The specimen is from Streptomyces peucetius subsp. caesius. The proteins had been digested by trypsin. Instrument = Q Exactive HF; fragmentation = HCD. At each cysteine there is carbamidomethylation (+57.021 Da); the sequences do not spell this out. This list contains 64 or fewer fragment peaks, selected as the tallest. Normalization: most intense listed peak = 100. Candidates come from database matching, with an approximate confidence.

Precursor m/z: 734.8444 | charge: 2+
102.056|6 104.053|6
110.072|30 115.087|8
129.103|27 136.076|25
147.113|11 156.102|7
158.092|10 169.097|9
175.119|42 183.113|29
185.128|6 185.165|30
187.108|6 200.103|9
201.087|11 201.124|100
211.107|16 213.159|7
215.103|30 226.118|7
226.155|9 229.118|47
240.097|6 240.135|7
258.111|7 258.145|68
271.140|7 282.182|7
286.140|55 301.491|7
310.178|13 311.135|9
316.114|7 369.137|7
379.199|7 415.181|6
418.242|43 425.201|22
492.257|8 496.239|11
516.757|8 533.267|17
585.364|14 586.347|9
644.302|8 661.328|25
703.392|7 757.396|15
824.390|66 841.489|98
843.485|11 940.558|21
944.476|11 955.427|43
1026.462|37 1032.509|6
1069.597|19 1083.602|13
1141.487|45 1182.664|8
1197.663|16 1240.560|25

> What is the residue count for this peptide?
It has 13 residues.

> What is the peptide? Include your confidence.
1. EVVDAMYQDSGVR (99%)

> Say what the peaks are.
| m/z | ion |
|---|---|
| 102.056 | a_1 |
| 104.053 | Imm-M |
| 136.076 | Imm-Y |
| 158.092 | y_1-NH3 |
| 175.119 | y_1 |
| 187.108 | int VD-CO |
| 201.124 | a_2 |
| 211.107 | b_2-H2O |
| 215.103 | int VD |
| 229.118 | b_2 |
| 286.140 | int VDA |
| 310.178 | b_3-H2O |
| 418.242 | y_4 |
| 425.201 | b_4-H2O |
| 496.239 | b_5-H2O |
| 533.267 | y_5 |
| 644.302 | y_6-NH3 |
| 661.328 | y_6 |
| 824.390 | y_7 |
| 955.427 | y_8 |
| 1026.462 | y_9 |
| 1141.487 | y_10 |
| 1240.560 | y_11 |